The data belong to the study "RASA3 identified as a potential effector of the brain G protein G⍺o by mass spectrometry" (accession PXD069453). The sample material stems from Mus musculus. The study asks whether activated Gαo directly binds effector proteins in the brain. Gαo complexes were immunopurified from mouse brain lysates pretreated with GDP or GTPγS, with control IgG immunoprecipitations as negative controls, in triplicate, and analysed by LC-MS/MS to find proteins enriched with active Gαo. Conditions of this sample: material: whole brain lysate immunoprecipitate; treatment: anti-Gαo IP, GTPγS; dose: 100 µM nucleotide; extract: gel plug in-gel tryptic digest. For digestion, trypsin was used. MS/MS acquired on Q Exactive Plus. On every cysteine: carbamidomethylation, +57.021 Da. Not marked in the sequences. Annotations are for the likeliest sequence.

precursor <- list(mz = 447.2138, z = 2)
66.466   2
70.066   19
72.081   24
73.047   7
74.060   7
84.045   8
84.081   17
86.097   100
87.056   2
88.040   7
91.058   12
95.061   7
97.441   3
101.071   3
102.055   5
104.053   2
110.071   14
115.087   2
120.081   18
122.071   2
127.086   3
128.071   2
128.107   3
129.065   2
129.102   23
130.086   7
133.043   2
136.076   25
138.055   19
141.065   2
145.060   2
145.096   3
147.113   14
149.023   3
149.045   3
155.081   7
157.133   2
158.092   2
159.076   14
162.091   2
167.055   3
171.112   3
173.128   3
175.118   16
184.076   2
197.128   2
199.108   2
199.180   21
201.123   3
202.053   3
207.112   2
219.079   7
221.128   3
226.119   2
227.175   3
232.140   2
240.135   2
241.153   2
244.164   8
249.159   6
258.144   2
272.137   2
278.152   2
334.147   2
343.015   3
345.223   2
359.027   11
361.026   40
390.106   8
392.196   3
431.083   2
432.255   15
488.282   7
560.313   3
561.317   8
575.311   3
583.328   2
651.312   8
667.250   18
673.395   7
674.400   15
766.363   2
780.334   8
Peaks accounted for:
147.113 → y(1) +K
278.152 → y(2) +M
392.196 → y(3) +N
667.250 → y(5) +CD
780.334 → y(6) +L
227.175 → b(2) +LL
129.102 → y(1)-H2O
130.086 → y(1)-NH3
199.180 → a(2)
390.106 → int(CDN)
84.081 → imm K-NH3
86.097 → imm L/I
87.056 → imm N
88.040 → imm D
104.053 → imm M
133.043 → imm C(cam)
Sequences that fit: {"LLCDNMK": "very likely, 95%"}
Monoisotopic mass: 892.4147 Da
Intensity explained: 35%
Bond coverage: 5 of 6
Observed mass: 892.413 Da
Residues whose order the peaks leave open: C3-D4